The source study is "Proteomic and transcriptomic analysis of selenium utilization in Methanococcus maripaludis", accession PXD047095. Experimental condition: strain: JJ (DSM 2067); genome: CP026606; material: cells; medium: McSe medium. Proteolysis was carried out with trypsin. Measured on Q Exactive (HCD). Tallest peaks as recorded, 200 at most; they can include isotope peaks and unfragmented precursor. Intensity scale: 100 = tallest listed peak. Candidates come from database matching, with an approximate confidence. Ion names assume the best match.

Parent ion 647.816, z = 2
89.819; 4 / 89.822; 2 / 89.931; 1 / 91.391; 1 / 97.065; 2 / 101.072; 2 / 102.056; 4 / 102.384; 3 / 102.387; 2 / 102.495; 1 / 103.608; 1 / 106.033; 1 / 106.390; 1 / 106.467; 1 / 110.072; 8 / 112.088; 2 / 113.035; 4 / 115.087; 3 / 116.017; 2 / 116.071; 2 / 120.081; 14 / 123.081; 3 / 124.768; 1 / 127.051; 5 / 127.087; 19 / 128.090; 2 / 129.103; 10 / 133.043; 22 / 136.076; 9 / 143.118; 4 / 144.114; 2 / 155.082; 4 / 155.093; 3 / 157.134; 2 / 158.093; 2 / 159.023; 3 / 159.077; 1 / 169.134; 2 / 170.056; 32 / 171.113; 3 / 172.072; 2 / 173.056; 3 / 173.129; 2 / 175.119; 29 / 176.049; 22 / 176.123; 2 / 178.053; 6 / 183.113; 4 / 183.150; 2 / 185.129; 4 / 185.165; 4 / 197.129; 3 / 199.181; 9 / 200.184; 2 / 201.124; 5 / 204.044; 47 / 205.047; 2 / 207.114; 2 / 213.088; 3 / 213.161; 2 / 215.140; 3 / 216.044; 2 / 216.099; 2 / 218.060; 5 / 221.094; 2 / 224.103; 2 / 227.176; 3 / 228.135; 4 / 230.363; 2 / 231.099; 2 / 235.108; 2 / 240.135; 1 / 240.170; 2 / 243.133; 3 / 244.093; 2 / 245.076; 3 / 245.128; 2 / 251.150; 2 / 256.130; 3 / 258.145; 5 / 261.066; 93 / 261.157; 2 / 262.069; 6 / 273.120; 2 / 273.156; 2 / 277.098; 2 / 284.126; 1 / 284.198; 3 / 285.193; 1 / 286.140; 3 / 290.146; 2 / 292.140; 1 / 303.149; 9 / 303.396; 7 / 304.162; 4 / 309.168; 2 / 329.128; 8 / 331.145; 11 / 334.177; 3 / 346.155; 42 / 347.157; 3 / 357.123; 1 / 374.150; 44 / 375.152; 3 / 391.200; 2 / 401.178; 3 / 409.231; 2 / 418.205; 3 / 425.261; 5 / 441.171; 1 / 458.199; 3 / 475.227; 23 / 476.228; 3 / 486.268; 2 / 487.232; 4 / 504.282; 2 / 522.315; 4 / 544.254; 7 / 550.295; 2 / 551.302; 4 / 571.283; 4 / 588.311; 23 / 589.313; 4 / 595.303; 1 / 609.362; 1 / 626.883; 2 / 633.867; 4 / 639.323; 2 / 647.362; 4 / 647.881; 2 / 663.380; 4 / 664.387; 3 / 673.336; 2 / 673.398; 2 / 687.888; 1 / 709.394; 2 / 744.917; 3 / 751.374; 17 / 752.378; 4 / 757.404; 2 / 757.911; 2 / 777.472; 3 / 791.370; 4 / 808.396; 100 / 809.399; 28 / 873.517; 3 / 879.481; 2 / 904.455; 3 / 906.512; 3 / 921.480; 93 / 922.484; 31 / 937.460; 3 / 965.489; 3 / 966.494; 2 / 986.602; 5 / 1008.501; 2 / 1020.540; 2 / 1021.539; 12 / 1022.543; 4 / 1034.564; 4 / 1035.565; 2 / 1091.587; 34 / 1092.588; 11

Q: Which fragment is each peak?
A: [(175.12, "y(1)"), (304.16, "y(2)"), (418.21, "y(3)"), (475.23, "y(4)"), (588.31, "y(5)"), (751.37, "y(6)"), (808.40, "y(7)"), (921.48, "y(8)"), (1034.56, "y(9)"), (1091.59, "y(10)"), (204.04, "b(1)"), (261.07, "b(2)"), (374.15, "b(3)"), (487.23, "b(4)"), (544.25, "b(5)"), (158.09, "y(1)-NH3"), (401.18, "y(3)-NH3"), (458.20, "y(4)-NH3"), (571.28, "y(5)-NH3"), (791.37, "y(7)-NH3"), (904.46, "y(8)-NH3"), (176.05, "a(1)"), (346.16, "a(3)"), (143.12, "internal GI-CO"), (171.11, "internal GI"), (172.07, "internal GN"), (199.18, "internal II-CO"), (216.10, "internal NE-CO"), (221.09, "internal GY"), (227.18, "internal II"), (244.09, "internal NE"), (284.20, "internal GII"), (334.18, "internal IGY"), (391.20, "internal GYIG"), (102.06, "imm E"), (112.09, "imm R-NH3"), (133.04, "imm C(cam)"), (136.08, "imm Y"), (176.12, "y(1) M+1"), (200.18, "internal II-CO M+1"), (205.05, "b(1) M+1"), (262.07, "b(2) M+1"), (347.16, "a(3) M+1"), (375.15, "b(3) M+1"), (476.23, "y(4) M+1"), (589.31, "y(5) M+1"), (752.38, "y(6) M+1"), (809.40, "y(7) M+1"), (922.48, "y(8) M+1"), (1035.57, "y(9) M+1"), (1092.59, "y(10) M+1")]

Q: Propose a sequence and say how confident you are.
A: (carb)-C(cam)GIIGYIGNER (0.90)